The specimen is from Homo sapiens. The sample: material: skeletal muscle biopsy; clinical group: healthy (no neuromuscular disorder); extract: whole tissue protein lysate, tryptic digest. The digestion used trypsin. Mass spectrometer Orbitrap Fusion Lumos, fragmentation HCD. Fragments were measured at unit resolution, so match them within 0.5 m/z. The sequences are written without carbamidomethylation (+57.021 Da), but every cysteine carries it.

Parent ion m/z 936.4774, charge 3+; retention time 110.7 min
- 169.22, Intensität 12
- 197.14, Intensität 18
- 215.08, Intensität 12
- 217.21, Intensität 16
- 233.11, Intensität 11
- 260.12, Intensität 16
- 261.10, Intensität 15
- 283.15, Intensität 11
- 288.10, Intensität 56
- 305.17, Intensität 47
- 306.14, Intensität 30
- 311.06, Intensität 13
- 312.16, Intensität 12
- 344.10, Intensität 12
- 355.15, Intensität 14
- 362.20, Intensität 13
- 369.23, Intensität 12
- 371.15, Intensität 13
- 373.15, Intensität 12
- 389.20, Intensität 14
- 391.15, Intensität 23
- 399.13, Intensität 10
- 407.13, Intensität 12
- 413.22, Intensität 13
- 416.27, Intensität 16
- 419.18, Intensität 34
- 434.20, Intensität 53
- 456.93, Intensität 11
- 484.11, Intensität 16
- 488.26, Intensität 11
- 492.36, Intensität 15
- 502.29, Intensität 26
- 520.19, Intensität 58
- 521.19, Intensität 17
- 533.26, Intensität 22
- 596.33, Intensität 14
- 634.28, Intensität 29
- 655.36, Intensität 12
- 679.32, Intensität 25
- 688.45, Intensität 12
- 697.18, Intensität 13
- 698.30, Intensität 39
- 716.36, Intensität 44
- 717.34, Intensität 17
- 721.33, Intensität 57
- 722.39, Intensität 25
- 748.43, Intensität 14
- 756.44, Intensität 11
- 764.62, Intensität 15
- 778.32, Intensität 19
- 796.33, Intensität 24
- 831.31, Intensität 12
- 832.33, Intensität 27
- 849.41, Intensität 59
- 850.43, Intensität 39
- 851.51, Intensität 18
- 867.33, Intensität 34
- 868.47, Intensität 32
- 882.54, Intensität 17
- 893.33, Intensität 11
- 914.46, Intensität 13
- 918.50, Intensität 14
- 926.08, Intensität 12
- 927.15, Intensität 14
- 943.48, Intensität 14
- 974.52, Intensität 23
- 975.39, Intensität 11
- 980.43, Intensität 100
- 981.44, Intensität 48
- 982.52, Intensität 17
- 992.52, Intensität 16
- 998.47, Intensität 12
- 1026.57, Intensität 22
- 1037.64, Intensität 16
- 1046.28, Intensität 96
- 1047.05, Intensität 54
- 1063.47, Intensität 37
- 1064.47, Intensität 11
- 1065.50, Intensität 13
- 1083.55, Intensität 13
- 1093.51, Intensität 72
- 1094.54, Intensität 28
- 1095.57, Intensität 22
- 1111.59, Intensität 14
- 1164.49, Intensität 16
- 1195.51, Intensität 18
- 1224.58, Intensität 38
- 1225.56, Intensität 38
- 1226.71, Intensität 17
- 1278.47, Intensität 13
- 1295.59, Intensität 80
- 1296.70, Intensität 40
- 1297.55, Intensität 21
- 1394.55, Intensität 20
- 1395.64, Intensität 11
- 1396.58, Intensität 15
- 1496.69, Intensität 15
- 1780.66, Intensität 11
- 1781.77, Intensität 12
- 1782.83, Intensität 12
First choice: ASFITPVPGGVGPMTVAMLMQSTVESAK with an M+1 precursor
Confidence: probable, 90%
Lower-ranked matches: n/a
Cleavages seen: 17 of 27
Protein: C-1-tetrahydrofolate synthase, cytoplasmic (MTHFD1, P11586)
Organism: Homo sapiens
Measured neutral mass: 2806.410 Da (M+1 peak)
Fragment matches: 980.43 (y(9)), 1046.28 (y(21)^2), 1295.59 (y(12)), 1093.51 (y(10)), 849.41 (y(8)), 520.19 (b(5)), 721.33 (y(7)), 288.10 (b(3)-H2O or y(3)-NH3), 434.20 (y(4)), 981.44 (y(9) 13C), 305.17 (y(3)), 716.36 (b(7)), 1296.70 (y(12) 13C), 850.43 (y(8) 13C), 1224.58 (y(11)), 419.18 (b(4)), 634.28 (y(6)), 1094.54 (y(10) 13C), 832.33 (y(8)-NH3), 502.29 (b(5)-H2O), 722.39 (y(7) 13C), 391.15 (a(4)), 533.26 (y(5)), 1026.57 (b(11)), 1394.55 (y(13)), 521.19 (b(5) 13C), 717.34 (b(7) 13C), 748.43 (y(14)^2), 914.46 (b(19)^2), 1083.55 (b(12)), 1065.50 (b(12)-H2O), 756.44 (b(16)^2), 1395.64 (y(13) 13C)